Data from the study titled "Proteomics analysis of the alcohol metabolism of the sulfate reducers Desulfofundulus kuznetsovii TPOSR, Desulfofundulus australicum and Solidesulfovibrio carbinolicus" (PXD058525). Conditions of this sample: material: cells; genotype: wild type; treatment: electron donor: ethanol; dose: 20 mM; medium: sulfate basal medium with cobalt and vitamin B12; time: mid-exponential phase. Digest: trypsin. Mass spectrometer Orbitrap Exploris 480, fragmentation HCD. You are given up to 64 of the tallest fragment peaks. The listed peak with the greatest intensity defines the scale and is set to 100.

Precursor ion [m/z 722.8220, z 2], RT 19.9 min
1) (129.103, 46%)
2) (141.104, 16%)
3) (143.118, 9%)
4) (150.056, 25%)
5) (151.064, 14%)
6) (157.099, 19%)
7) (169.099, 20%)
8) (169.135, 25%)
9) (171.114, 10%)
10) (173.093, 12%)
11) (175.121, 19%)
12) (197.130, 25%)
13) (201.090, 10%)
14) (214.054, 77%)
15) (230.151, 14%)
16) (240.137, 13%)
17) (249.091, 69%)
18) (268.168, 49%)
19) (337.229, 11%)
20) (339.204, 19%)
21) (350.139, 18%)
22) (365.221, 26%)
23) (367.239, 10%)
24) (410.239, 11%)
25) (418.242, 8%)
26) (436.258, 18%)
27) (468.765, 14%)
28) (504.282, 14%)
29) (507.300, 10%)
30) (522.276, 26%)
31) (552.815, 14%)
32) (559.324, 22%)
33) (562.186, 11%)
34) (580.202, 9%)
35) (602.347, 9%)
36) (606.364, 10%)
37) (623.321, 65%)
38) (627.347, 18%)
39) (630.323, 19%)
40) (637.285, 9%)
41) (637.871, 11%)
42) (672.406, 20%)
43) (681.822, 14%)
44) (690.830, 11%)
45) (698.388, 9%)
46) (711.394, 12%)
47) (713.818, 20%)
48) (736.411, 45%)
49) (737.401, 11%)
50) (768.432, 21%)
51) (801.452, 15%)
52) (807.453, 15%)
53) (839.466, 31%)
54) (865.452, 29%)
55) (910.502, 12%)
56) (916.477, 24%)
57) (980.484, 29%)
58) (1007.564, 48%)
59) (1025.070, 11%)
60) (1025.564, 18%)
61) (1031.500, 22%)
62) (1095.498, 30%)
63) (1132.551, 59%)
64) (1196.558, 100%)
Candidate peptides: {"TM[Oxidation]TDDEITSM[Oxidation]LR": 0.99}
Calculated monoisotopic mass: 1443.6221 Da
From protein: Transcriptional regulator (C3Y92_16145, A0A4P6HN57)
Residues the ladder does not order: T1-M2, S9-L11
Labelled peaks:
1) (129.103, 46%) n/a
2) (141.104, 16%) n/a
3) (143.118, 9%) n/a
4) (150.056, 25%) n/a
5) (151.064, 14%) n/a
6) (157.099, 19%) n/a
7) (169.099, 20%) n/a
8) (169.135, 25%) n/a
9) (171.114, 10%) n/a
10) (173.093, 12%) n/a
11) (175.121, 19%) y_1
12) (197.130, 25%) n/a
13) (201.090, 10%) n/a
14) (214.054, 77%) n/a
15) (230.151, 14%) n/a
16) (240.137, 13%) n/a
17) (249.091, 69%) b_2
18) (268.168, 49%) n/a
19) (337.229, 11%) n/a
20) (339.204, 19%) n/a
21) (350.139, 18%) b_3
22) (365.221, 26%) n/a
23) (367.239, 10%) n/a
24) (410.239, 11%) n/a
25) (418.242, 8%) n/a
26) (436.258, 18%) n/a
27) (468.765, 14%) n/a
28) (504.282, 14%) n/a
29) (507.300, 10%) n/a
30) (522.276, 26%) y_4
31) (552.815, 14%) n/a
32) (559.324, 22%) y_5-CH4SO
33) (562.186, 11%) b_5-H2O
34) (580.202, 9%) b_5
35) (602.347, 9%) n/a
36) (606.364, 10%) n/a
37) (623.321, 65%) y_5
38) (627.347, 18%) n/a
39) (630.323, 19%) n/a
40) (637.285, 9%) n/a
41) (637.871, 11%) n/a
42) (672.406, 20%) y_6-CH4SO
43) (681.822, 14%) n/a
44) (690.830, 11%) parent-CH4SO^2
45) (698.388, 9%) n/a
46) (711.394, 12%) n/a
47) (713.818, 20%) parent-H2O^2
48) (736.411, 45%) y_6
49) (737.401, 11%) n/a
50) (768.432, 21%) n/a
51) (801.452, 15%) y_7-CH4SO
52) (807.453, 15%) n/a
53) (839.466, 31%) n/a
54) (865.452, 29%) y_7
55) (910.502, 12%) n/a
56) (916.477, 24%) y_8-CH4SO
57) (980.484, 29%) y_8
58) (1007.564, 48%) n/a
59) (1025.070, 11%) n/a
60) (1025.564, 18%) n/a
61) (1031.500, 22%) n/a
62) (1095.498, 30%) y_9
63) (1132.551, 59%) n/a
64) (1196.558, 100%) y_10